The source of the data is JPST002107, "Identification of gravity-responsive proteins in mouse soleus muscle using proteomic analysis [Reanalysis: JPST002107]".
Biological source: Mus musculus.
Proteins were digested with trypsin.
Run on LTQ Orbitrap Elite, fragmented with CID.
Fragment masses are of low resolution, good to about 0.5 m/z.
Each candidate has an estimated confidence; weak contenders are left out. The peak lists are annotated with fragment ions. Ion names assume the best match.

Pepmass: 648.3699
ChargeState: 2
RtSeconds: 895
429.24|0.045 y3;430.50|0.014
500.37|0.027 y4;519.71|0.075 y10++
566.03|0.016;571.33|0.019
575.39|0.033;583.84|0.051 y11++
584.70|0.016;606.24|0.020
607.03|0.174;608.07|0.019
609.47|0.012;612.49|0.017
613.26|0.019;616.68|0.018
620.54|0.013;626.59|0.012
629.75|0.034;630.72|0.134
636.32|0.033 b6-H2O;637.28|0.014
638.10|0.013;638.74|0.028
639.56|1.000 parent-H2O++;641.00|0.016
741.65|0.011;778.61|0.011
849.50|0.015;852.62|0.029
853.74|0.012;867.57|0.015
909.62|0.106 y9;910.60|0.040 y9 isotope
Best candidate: EEKPAVAAAPK[Carbamidomethyl]K
P(correct): 70%
Alternatives: none